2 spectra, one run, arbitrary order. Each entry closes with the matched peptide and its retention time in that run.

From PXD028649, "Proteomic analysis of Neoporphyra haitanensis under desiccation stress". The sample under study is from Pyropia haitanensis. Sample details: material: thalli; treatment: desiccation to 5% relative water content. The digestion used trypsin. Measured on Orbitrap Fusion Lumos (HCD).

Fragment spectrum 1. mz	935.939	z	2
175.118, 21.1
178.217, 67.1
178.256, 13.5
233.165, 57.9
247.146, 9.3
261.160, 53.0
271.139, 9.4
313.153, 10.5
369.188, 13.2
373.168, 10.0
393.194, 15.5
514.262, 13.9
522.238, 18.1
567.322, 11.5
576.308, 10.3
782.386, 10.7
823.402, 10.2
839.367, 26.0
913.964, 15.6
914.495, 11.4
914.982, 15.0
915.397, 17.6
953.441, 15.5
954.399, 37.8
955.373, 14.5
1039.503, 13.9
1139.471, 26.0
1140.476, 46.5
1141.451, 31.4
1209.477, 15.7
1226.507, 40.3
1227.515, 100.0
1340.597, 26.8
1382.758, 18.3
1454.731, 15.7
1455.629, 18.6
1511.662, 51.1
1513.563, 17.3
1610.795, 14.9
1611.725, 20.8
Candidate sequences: {"LFVGNLSWN[Deamidated]TTDESMR": "very strong, 99%"}
Fragment assignments: 175.118 (y1), 393.194 (y3), 522.238 (y4), 839.367 (y7), 954.399 (y8), 1140.476 (y9), 1227.515 (y10), 1340.597 (y11), 1511.662 (y13), 261.160 (b2), 1209.477 (y10-H2O), 514.262 (b5-NH3), 233.165 (a2), 247.146 (internal FV)
Recorded at 51.0 min

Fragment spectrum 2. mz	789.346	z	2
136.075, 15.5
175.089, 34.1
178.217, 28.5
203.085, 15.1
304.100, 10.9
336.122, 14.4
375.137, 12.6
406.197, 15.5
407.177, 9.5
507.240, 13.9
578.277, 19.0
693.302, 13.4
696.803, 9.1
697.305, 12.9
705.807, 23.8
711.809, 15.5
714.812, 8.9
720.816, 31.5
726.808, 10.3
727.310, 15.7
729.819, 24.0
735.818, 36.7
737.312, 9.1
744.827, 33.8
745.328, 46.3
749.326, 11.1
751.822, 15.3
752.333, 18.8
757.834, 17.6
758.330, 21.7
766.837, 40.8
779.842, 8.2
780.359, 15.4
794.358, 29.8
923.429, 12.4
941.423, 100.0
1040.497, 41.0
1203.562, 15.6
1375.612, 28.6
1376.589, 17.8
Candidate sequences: {"AMGDYVFTDATSGDK": "very strong, 99%"}
Fragment assignments: 406.197 (y4), 507.240 (y5), 578.277 (y6), 693.302 (y7), 794.358 (y8), 941.423 (y9), 1040.497 (y10), 1203.562 (y11), 1375.612 (y13), 203.085 (b2), 375.137 (b4), 923.429 (y9-H2O), 744.827 (y14-H2O^2), 745.328 (y14-NH3^2), 175.089 (a2), 304.100 (internal MGD), 336.122 (internal GDY), 136.075 (immonium Y)
Recorded at 34.1 min